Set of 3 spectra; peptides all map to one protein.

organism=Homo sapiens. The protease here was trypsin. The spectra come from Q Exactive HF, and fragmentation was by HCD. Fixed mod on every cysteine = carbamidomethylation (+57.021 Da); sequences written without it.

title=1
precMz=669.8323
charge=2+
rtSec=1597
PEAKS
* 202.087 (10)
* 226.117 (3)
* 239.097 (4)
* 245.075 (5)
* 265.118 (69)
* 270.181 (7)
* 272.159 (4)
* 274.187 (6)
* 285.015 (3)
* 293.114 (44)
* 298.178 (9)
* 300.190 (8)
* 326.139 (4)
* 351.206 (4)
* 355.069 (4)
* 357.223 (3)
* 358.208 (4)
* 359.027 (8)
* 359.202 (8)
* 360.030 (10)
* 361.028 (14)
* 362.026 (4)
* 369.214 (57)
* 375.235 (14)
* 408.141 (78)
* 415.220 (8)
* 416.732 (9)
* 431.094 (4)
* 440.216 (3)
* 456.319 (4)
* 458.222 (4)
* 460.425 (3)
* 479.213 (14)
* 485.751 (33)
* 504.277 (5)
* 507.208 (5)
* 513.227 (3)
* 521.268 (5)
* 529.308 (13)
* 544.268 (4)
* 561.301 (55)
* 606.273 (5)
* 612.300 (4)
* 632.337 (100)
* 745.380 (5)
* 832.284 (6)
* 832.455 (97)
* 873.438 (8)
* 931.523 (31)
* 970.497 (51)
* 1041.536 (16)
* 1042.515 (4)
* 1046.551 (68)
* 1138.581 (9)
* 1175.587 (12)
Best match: YEDVK(lac)AGETVR (confidence 90%)
Peak identities: 245.08 = internal-ED | 265.12 = a2+ | 272.16 = internal-K(lac)A | 274.19 = y2+ | 293.11 = b2+ | 300.19 = internal-VK(lac) | 357.22 = y3-H2O+ | 358.21 = y3-NH3+ | 375.24 = y3+ | 408.14 = b3+ | 415.22 = internal-DVK(lac) | 416.73 = y7++ | 458.22 = internal-K(lac)AGE | 479.21 = a4+ | 504.28 = y4+ | 507.21 = b4+ | 544.27 = y5-NH3+ | 561.30 = y5+ | 632.34 = y6+ | 832.46 = y7+ | 931.52 = y8+ | 1046.55 = y9+ | 1175.59 = y10+

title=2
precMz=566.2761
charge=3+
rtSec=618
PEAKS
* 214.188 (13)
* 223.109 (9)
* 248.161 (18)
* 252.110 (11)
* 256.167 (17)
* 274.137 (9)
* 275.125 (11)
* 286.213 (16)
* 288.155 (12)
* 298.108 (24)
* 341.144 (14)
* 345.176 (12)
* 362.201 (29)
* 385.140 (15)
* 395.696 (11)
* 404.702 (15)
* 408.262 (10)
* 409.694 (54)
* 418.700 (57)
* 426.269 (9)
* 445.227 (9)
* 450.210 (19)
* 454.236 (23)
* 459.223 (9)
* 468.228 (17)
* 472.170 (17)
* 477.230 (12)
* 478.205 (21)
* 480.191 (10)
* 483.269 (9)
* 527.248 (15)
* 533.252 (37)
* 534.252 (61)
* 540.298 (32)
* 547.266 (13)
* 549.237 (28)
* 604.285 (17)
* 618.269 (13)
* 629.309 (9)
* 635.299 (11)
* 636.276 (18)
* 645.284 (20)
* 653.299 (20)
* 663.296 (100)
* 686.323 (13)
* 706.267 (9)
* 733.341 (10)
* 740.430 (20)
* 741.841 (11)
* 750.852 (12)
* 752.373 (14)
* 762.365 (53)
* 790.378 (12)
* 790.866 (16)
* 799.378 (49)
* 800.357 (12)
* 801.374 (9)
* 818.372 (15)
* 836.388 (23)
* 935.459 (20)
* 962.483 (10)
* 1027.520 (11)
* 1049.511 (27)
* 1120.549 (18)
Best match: VPENHASK(lac)VEGDNTK (confidence 90%)
Peak identities: 248.16 = y2+ | 252.11 = internal-NH | 288.16 = internal-SK(lac) | 341.14 = internal-PEN | 345.18 = y3-NH3+ | 362.20 = y3+ | 459.22 = y4-H2O+ | 468.23 = b8++ | 477.23 = y4+ | 478.21 = internal-PENH | 533.25 = y14+++ | 534.25 = y5+ | 629.31 = y11++ | 636.28 = internal-PENHAS | 645.28 = y6-H2O+ | 663.30 = y6+ | 686.32 = y12++ | 741.84 = y13-H2O++ | 750.85 = y13++ | 762.37 = y7+ | 790.38 = y14-H2O++ | 790.87 = y14-NH3++ | 799.38 = y14++ | 935.46 = b8+ | 962.48 = y8+ | 1049.51 = y9+ | 1120.55 = y10+

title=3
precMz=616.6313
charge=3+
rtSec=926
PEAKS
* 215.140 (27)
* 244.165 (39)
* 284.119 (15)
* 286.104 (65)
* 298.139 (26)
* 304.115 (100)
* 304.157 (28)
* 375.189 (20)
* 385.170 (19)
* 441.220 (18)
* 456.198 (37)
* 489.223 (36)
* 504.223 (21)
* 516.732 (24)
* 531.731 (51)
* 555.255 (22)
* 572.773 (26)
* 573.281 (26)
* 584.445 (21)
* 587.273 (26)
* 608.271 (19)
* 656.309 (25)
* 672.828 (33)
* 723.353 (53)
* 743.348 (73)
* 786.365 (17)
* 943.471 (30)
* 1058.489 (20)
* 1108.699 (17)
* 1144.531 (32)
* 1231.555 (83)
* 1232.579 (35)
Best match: TSDVTISSNK(lac)STNHER (confidence 90%)
Peak identities: 215.14 = internal-TI | 286.10 = b3-H2O+ | 304.12 = b3+ | 304.16 = y2+ | 385.17 = b4-H2O+ | 441.22 = y3+ | 504.22 = b5+ | 555.26 = y4+ | 572.77 = y9++ | 656.31 = y5+ | 672.83 = y11++ | 723.35 = y12++ | 743.35 = y6+ | 943.47 = y7+ | 1144.53 = y9+ | 1231.56 = y10+

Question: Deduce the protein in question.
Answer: Nuclear receptor corepressor 1 (NCOR1, O75376).